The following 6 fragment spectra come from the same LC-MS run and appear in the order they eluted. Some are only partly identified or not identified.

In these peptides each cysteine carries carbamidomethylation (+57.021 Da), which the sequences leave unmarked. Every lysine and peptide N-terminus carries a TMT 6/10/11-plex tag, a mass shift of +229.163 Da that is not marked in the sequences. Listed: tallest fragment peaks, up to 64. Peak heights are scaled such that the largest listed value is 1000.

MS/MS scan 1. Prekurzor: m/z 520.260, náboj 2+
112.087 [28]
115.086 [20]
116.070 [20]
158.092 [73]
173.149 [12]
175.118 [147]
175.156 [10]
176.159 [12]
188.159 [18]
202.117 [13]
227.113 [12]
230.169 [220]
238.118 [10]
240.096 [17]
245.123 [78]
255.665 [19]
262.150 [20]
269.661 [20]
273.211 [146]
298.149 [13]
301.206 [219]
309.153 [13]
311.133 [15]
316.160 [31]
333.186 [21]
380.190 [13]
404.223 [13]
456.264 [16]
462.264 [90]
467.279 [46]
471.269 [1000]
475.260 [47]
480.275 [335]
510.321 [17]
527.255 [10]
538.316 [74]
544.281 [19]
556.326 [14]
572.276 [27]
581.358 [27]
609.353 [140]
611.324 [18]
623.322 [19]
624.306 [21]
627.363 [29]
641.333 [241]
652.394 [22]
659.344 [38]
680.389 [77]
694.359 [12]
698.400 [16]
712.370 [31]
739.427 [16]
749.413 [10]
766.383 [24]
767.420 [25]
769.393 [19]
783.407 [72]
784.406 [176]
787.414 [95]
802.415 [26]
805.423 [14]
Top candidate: APS[+79.9663]AAASR
How sure: very strong
Cleavages seen: 6 of 7
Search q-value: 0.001
Observed mass: 1038.505 Da
Labelled peaks:
112.087 [28] = immonium R-NH3
115.086 [20] = n/a
116.070 [20] = n/a
158.092 [73] = y1-NH3
173.149 [12] = n/a
175.118 [147] = y1
175.156 [10] = n/a
176.159 [12] = n/a
188.159 [18] = n/a
202.117 [13] = n/a
227.113 [12] = n/a
230.169 [220] = intact tag
238.118 [10] = n/a
240.096 [17] = n/a
245.123 [78] = y2-NH3
255.665 [19] = n/a
262.150 [20] = y2
269.661 [20] = n/a
273.211 [146] = a1
298.149 [13] = n/a
301.206 [219] = b1
309.153 [13] = n/a
311.133 [15] = n/a
316.160 [31] = y3-NH3
333.186 [21] = y3
380.190 [13] = n/a
404.223 [13] = y4
456.264 [16] = n/a
462.264 [90] = n/a
467.279 [46] = b3-H3PO4
471.269 [1000] = parent-H3PO4++
475.260 [47] = y5
480.275 [335] = n/a
510.321 [17] = n/a
527.255 [10] = n/a
538.316 [74] = b4-H3PO4
544.281 [19] = y6-H3PO4
556.326 [14] = n/a
572.276 [27] = n/a
581.358 [27] = n/a
609.353 [140] = b5-H3PO4
611.324 [18] = n/a
623.322 [19] = n/a
624.306 [21] = n/a
627.363 [29] = n/a
641.333 [241] = y7-H3PO4
652.394 [22] = n/a
659.344 [38] = n/a
680.389 [77] = b6-H3PO4
694.359 [12] = n/a
698.400 [16] = n/a
712.370 [31] = n/a
739.427 [16] = n/a
749.413 [10] = n/a
766.383 [24] = n/a
767.420 [25] = b7-H3PO4
769.393 [19] = n/a
783.407 [72] = n/a
784.406 [176] = n/a
787.414 [95] = n/a
802.415 [26] = n/a
805.423 [14] = n/a

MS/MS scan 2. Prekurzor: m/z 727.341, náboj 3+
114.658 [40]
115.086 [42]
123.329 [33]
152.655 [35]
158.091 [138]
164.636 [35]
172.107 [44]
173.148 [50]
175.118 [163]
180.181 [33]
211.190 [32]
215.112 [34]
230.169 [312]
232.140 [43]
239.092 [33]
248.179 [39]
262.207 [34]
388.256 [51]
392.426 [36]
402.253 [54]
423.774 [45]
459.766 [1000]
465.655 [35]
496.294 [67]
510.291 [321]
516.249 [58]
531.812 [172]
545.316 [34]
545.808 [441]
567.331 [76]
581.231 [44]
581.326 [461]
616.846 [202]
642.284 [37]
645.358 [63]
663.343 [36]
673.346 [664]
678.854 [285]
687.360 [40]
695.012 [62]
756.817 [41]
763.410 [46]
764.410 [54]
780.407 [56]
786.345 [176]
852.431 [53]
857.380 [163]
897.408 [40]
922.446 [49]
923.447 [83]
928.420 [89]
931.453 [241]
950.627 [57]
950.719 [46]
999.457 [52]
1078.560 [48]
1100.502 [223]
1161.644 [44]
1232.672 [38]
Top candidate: SKEDTAAAGSGS[+79.9663]GSGM[+15.9949]GR
How sure: weak
Other candidates: SKEDTAAAGS[+79.9663]GSGSGM[+15.9949]GR (very weak); SKEDTAAAGSGSGS[+79.9663]GM[+15.9949]GR (very weak)
Observed mass: 2179.001 Da
Labelled peaks (first sequence):
114.658 [40] = n/a
115.086 [42] = n/a
123.329 [33] = n/a
152.655 [35] = n/a
158.091 [138] = y1-NH3
164.636 [35] = n/a
172.107 [44] = n/a
173.148 [50] = n/a
175.118 [163] = y1
180.181 [33] = n/a
211.190 [32] = n/a
215.112 [34] = y2-NH3
230.169 [312] = intact tag
232.140 [43] = y2
239.092 [33] = n/a
248.179 [39] = n/a
262.207 [34] = n/a
388.256 [51] = n/a
392.426 [36] = n/a
402.253 [54] = b3++
423.774 [45] = n/a
459.766 [1000] = b4++
465.655 [35] = y10-H2O++
496.294 [67] = n/a
510.291 [321] = b5++
516.249 [58] = y6-CH4SO
531.812 [172] = n/a
545.316 [34] = n/a
545.808 [441] = b6++
567.331 [76] = n/a
581.231 [44] = n/a
581.326 [461] = b7++
616.846 [202] = b8++
642.284 [37] = n/a
645.358 [63] = b9++
663.343 [36] = n/a
673.346 [664] = n/a
678.854 [285] = n/a
687.360 [40] = n/a
695.012 [62] = n/a
756.817 [41] = n/a
763.410 [46] = n/a
764.410 [54] = n/a
780.407 [56] = b13-H3PO4++
786.345 [176] = n/a
852.431 [53] = b15-H3PO4++
857.380 [163] = n/a
897.408 [40] = n/a
922.446 [49] = n/a
923.447 [83] = n/a
928.420 [89] = n/a
931.453 [241] = n/a
950.627 [57] = n/a
950.719 [46] = n/a
999.457 [52] = n/a
1078.560 [48] = n/a
1100.502 [223] = n/a
1161.644 [44] = b7
1232.672 [38] = b8

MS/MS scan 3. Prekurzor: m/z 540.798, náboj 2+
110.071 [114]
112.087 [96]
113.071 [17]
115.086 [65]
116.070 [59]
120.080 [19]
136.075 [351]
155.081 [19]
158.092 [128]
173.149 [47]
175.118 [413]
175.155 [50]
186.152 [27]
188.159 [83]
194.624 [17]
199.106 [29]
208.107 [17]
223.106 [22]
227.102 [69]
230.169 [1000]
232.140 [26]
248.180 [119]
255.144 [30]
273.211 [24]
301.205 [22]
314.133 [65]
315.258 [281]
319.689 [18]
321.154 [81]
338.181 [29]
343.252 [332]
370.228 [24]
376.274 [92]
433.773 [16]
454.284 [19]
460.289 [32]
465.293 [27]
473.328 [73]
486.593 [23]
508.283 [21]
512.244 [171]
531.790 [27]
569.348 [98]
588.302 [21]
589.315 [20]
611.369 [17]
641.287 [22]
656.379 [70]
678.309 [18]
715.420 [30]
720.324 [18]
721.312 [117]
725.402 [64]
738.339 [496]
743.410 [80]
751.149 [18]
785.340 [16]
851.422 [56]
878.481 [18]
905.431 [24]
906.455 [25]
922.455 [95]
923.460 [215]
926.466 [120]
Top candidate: LPESSYR
How sure: very strong
Cleavages seen: 6 of 6
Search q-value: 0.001
Observed mass: 1079.581 Da
Labelled peaks:
110.071 [114] = n/a
112.087 [96] = immonium R-NH3
113.071 [17] = n/a
115.086 [65] = n/a
116.070 [59] = n/a
120.080 [19] = n/a
136.075 [351] = immonium Y
155.081 [19] = n/a
158.092 [128] = y1-NH3
173.149 [47] = n/a
175.118 [413] = y1
175.155 [50] = n/a
186.152 [27] = n/a
188.159 [83] = n/a
194.624 [17] = n/a
199.106 [29] = internal PE-CO
208.107 [17] = n/a
223.106 [22] = n/a
227.102 [69] = internal PE
230.169 [1000] = intact tag
232.140 [26] = n/a
248.180 [119] = n/a
255.144 [30] = n/a
273.211 [24] = n/a
301.205 [22] = n/a
314.133 [65] = internal PES
315.258 [281] = a1
319.689 [18] = n/a
321.154 [81] = n/a
338.181 [29] = y2
343.252 [332] = b1
370.228 [24] = n/a
376.274 [92] = n/a
433.773 [16] = n/a
454.284 [19] = n/a
460.289 [32] = n/a
465.293 [27] = n/a
473.328 [73] = n/a
486.593 [23] = n/a
508.283 [21] = n/a
512.244 [171] = y4
531.790 [27] = parent-H2O++
569.348 [98] = b3
588.302 [21] = n/a
589.315 [20] = n/a
611.369 [17] = n/a
641.287 [22] = y5
656.379 [70] = b4
678.309 [18] = n/a
715.420 [30] = a5
720.324 [18] = y6-H2O
721.312 [117] = y6-NH3
725.402 [64] = b5-H2O
738.339 [496] = y6
743.410 [80] = b5
751.149 [18] = n/a
785.340 [16] = n/a
851.422 [56] = n/a
878.481 [18] = n/a
905.431 [24] = n/a
906.455 [25] = n/a
922.455 [95] = n/a
923.460 [215] = n/a
926.466 [120] = n/a

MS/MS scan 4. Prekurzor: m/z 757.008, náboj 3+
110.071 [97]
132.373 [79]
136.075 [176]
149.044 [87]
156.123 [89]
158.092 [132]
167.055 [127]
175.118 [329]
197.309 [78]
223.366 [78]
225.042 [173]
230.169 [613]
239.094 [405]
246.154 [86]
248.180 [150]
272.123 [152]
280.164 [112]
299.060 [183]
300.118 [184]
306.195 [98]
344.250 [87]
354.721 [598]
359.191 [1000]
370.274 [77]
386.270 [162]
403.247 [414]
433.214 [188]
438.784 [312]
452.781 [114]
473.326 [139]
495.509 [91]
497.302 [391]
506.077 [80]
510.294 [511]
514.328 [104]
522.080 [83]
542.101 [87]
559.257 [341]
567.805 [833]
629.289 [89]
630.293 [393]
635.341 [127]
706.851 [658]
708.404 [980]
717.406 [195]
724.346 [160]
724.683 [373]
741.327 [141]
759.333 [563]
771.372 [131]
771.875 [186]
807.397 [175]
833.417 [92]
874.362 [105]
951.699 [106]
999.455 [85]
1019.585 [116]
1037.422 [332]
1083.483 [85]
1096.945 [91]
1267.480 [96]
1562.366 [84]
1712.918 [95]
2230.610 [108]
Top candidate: RQPPPVDDYDEAGS[+79.9663]SGGGR
How sure: strong
Cleavages seen: 12 of 18
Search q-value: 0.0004
Observed mass: 2268.002 Da
Labelled peaks:
110.071 [97] = n/a
132.373 [79] = n/a
136.075 [176] = immonium Y
149.044 [87] = n/a
156.123 [89] = n/a
158.092 [132] = y1-NH3
167.055 [127] = n/a
175.118 [329] = y1
197.309 [78] = n/a
223.366 [78] = n/a
225.042 [173] = n/a
230.169 [613] = intact tag
239.094 [405] = n/a
246.154 [86] = n/a
248.180 [150] = n/a
272.123 [152] = n/a
280.164 [112] = n/a
299.060 [183] = n/a
300.118 [184] = n/a
306.195 [98] = b3++
344.250 [87] = n/a
354.721 [598] = b4++
359.191 [1000] = n/a
370.274 [77] = n/a
386.270 [162] = b1
403.247 [414] = b5++
433.214 [188] = y5
438.784 [312] = n/a
452.781 [114] = b6++
473.326 [139] = n/a
495.509 [91] = n/a
497.302 [391] = b2-NH3
506.077 [80] = n/a
510.294 [511] = b7++
514.328 [104] = b2
522.080 [83] = n/a
542.101 [87] = n/a
559.257 [341] = y7-H3PO4
567.805 [833] = b8++
629.289 [89] = n/a
630.293 [393] = y8-H3PO4
635.341 [127] = n/a
706.851 [658] = b10++
708.404 [980] = n/a
717.406 [195] = n/a
724.346 [160] = parent-H3PO4+++
724.683 [373] = parent-H3PO4+++ isotope
741.327 [141] = n/a
759.333 [563] = y9-H3PO4
771.372 [131] = b11++
771.875 [186] = b11++ isotope
807.397 [175] = n/a
833.417 [92] = n/a
874.362 [105] = y10-H3PO4
951.699 [106] = n/a
999.455 [85] = n/a
1019.585 [116] = b7
1037.422 [332] = y11-H3PO4
1083.483 [85] = n/a
1096.945 [91] = n/a
1267.480 [96] = y13-H3PO4
1562.366 [84] = n/a
1712.918 [95] = n/a
2230.610 [108] = n/a

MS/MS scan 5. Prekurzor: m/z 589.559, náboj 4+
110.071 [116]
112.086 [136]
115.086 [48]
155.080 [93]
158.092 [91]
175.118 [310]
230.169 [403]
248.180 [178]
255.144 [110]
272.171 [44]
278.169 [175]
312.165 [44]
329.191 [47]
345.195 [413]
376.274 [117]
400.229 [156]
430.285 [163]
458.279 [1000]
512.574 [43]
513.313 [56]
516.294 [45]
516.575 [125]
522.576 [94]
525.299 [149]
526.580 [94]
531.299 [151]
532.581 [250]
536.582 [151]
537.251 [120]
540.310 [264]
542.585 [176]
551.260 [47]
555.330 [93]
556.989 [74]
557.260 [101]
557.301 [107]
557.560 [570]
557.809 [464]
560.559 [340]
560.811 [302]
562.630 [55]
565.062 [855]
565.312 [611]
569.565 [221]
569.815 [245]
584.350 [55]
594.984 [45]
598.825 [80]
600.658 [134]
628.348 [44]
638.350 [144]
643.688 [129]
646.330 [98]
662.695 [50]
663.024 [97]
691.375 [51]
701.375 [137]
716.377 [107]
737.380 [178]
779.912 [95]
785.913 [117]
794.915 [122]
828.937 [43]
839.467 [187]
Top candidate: DIPPPSS[+79.9663]RGGSRPGTAIAGPR
How sure: weak
Other candidates: DIPPPS[+79.9663]SRGGSRPGTAIAGPR (weak)
Observed mass: 2354.207 Da
Labelled peaks (first sequence):
110.071 [116] = n/a
112.086 [136] = immonium R-NH3
115.086 [48] = n/a
155.080 [93] = n/a
158.092 [91] = y1-NH3
175.118 [310] = y1
230.169 [403] = intact tag
248.180 [178] = n/a
255.144 [110] = y2-NH3
272.171 [44] = y2
278.169 [175] = n/a
312.165 [44] = y3-NH3
329.191 [47] = y3
345.195 [413] = b1
376.274 [117] = n/a
400.229 [156] = y4
430.285 [163] = a2
458.279 [1000] = b2
512.574 [43] = n/a
513.313 [56] = y5
516.294 [45] = n/a
516.575 [125] = n/a
522.576 [94] = n/a
525.299 [149] = n/a
526.580 [94] = n/a
531.299 [151] = b8-H3PO4++
532.581 [250] = n/a
536.582 [151] = n/a
537.251 [120] = n/a
540.310 [264] = n/a
542.585 [176] = n/a
551.260 [47] = n/a
555.330 [93] = b3
556.989 [74] = n/a
557.260 [101] = n/a
557.301 [107] = n/a
557.560 [570] = n/a
557.809 [464] = n/a
560.559 [340] = n/a
560.811 [302] = n/a
562.630 [55] = n/a
565.062 [855] = parent-H3PO4++++
565.312 [611] = parent-H3PO4++++ isotope
569.565 [221] = n/a
569.815 [245] = n/a
584.350 [55] = y6
594.984 [45] = n/a
598.825 [80] = y13++
600.658 [134] = n/a
628.348 [44] = n/a
638.350 [144] = n/a
643.688 [129] = n/a
646.330 [98] = n/a
662.695 [50] = n/a
663.024 [97] = n/a
691.375 [51] = n/a
701.375 [137] = n/a
716.377 [107] = n/a
737.380 [178] = n/a
779.912 [95] = n/a
785.913 [117] = n/a
794.915 [122] = n/a
828.937 [43] = n/a
839.467 [187] = y9

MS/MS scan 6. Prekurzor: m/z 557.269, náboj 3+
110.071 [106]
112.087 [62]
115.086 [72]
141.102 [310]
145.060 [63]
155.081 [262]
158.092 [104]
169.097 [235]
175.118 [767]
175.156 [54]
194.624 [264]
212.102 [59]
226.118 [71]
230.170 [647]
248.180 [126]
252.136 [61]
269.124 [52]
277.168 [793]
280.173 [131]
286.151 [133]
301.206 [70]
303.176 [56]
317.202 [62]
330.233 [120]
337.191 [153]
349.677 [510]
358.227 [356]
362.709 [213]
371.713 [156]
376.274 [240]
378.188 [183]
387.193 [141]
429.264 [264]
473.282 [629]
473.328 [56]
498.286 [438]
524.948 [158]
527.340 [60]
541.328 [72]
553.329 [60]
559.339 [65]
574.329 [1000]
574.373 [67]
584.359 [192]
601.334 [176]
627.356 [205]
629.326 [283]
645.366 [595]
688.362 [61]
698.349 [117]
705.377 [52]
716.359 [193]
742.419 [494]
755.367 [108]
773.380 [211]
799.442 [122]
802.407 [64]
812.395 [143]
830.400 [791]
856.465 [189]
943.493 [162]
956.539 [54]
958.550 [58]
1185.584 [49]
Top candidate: QAS[+79.9663]MSGGPATGLQR
How sure: very strong
Cleavages seen: 11 of 13
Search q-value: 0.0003
Observed mass: 1668.785 Da
Labelled peaks:
110.071 [106] = n/a
112.087 [62] = immonium R-NH3
115.086 [72] = n/a
141.102 [310] = internal PA-CO
145.060 [63] = internal SG
155.081 [262] = internal GP
158.092 [104] = y1-NH3
169.097 [235] = internal PA
175.118 [767] = y1
175.156 [54] = n/a
194.624 [264] = n/a
212.102 [59] = internal GGP
226.118 [71] = internal GPA
230.170 [647] = intact tag
248.180 [126] = n/a
252.136 [61] = n/a
269.124 [52] = n/a
277.168 [793] = n/a
280.173 [131] = n/a
286.151 [133] = y2-NH3
301.206 [70] = n/a
303.176 [56] = y2
317.202 [62] = n/a
330.233 [120] = a1
337.191 [153] = n/a
349.677 [510] = n/a
358.227 [356] = b1
362.709 [213] = y7-H2O++
371.713 [156] = y7++
376.274 [240] = n/a
378.188 [183] = n/a
387.193 [141] = n/a
429.264 [264] = b2
473.282 [629] = y4
473.328 [56] = n/a
498.286 [438] = b3-H3PO4
524.948 [158] = n/a
527.340 [60] = n/a
541.328 [72] = n/a
553.329 [60] = n/a
559.339 [65] = n/a
574.329 [1000] = y5
574.373 [67] = n/a
584.359 [192] = n/a
601.334 [176] = n/a
627.356 [205] = y6-H2O
629.326 [283] = b4-H3PO4
645.366 [595] = y6
688.362 [61] = n/a
698.349 [117] = n/a
705.377 [52] = n/a
716.359 [193] = b5-H3PO4
742.419 [494] = y7
755.367 [108] = n/a
773.380 [211] = b6-H3PO4
799.442 [122] = y8
802.407 [64] = n/a
812.395 [143] = n/a
830.400 [791] = b7-H3PO4
856.465 [189] = y9
943.493 [162] = y10
956.539 [54] = n/a
958.550 [58] = n/a
1185.584 [49] = n/a

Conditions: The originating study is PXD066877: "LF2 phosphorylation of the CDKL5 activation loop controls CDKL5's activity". The sample comes from Chlamydomonas reinhardtii. Digestion: trypsin. Ion dissociation was performed by HCD.